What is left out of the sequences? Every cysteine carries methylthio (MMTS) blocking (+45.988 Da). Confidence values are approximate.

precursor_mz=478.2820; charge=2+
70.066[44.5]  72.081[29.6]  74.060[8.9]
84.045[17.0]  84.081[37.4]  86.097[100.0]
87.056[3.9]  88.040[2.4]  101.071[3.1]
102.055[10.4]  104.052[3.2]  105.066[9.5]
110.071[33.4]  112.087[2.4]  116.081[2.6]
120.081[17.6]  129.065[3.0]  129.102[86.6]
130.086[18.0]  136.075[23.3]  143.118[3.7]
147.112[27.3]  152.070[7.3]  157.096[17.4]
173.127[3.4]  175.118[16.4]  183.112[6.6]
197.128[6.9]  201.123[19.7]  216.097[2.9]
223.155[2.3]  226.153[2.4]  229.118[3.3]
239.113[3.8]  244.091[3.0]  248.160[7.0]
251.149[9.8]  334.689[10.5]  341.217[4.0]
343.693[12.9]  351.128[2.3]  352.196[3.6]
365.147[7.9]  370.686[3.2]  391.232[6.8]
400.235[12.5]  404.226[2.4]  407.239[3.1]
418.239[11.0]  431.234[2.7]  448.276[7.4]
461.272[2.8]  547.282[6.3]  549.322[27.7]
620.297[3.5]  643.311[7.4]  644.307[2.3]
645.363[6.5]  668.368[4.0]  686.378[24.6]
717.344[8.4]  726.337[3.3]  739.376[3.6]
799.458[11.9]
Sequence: GVLHTLSTK, probability 99%
PTMs: none | Chemical formula: C42H74N12O13 | Precursor error: -0.4 ppm | Intensity explained: 67% | Bond coverage: 6 of 8 | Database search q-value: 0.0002 | Taxon: Saccharomyces cerevisiae | Measured neutral mass: 954.549 Da
Identified fragments: 86.097 (Imm-L/I); 129.102 (a2); 84.081 (Imm-K-NH3); 110.071 (Imm-H); 72.081 (Imm-V); 549.322 (y5); 147.112 (y1); 686.378 (y6); 201.123 (internal-LS); 130.086 (y1-NH3); 157.096 (b2); 343.693 (y6^2+); 400.235 (y7^2+); 799.458 (y7); 334.689 (y6-H2O^2+); 251.149 (internal-LH); 74.060 (Imm-T); 448.276 (y4); 248.160 (y2); 391.232 (y7-H2O^2+); 183.112 (internal-LS-H2O); 668.368 (y6-H2O); 239.113 (internal-HT); 352.196 (internal-LHT); 173.127 (internal-LS-CO); 407.239 (b4); 223.155 (internal-LH-CO)

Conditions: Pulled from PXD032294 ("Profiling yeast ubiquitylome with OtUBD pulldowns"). The sample was sourced from Saccharomyces cerevisiae. Sample details: material: whole cell lysate, affinity pulldown eluate; medium: YPD; time: mid-exponential phase. Digest: trypsin. The mass spectrometer was Q Exactive.